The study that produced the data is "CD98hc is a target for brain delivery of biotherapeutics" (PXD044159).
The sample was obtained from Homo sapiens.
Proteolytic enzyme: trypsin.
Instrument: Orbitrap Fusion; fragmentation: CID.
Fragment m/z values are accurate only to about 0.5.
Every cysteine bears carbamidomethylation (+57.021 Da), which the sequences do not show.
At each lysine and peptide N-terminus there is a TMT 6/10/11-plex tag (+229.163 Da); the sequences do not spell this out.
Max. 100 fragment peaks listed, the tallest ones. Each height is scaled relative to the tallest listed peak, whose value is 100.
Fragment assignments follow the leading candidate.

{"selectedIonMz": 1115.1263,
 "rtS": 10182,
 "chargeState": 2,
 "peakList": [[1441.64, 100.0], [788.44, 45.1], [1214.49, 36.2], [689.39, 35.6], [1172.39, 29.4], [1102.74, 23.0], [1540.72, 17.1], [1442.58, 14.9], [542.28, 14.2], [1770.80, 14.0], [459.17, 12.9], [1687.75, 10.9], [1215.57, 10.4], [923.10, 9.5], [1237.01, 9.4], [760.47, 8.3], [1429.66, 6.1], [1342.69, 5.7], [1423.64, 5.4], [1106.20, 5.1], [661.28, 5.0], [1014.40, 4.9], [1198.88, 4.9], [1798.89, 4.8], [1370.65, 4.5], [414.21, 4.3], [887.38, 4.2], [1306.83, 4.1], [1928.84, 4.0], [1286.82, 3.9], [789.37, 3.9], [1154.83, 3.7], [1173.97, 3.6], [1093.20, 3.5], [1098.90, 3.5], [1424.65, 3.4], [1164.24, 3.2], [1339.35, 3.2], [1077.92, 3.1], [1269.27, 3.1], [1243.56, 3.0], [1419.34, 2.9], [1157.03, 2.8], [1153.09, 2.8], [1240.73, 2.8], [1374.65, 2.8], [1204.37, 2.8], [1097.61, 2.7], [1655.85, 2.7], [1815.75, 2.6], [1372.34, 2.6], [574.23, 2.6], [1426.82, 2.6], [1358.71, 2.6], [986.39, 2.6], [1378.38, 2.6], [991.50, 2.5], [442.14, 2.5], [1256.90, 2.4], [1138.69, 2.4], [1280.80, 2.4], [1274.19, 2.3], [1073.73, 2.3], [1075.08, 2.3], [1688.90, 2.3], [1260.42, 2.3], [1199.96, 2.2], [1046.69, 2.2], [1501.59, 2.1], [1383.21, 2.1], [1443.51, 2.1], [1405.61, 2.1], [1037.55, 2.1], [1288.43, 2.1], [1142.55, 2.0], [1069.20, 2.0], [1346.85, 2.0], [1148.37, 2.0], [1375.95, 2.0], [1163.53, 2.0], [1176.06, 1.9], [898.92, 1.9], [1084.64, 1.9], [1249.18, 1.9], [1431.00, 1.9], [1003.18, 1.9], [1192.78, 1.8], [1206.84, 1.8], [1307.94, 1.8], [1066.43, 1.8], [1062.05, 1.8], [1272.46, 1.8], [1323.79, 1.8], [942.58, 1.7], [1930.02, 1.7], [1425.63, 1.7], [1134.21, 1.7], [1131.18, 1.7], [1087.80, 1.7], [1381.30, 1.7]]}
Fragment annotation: y4 (459.17) | y5 (574.23) | y8 (887.38) | y11 (1215.57) | y13 (1441.64) | y14 (1540.72) | y15 (1687.75) | b2 (414.21) | b3 (542.28) | b4 (689.39) | b5 (788.44) | b7 (1014.40) | b9 (1243.56) | b10 (1342.69) | b11 (1429.66) | b13 (1655.85) | b14 (1770.80) | y4-NH3 (442.14) | y13-H2O (1423.64) | y16-NH3 (1798.89) | a4 (661.28) | a5 (760.47) | parent-H2O++ (1106.20) | b5 iso1 (789.37) | y13 iso1 (1442.58) | y15 iso1 (1688.90)
Candidates:
#1 ALQFVPETQVSLLDNGLR | high
Modifications: only the fixed ones
Share of listed intensity explained: 55%
Bond coverage: 10 of 17
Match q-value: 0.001
Organism: Homo sapiens
Cleavage: one end was not made by the enzyme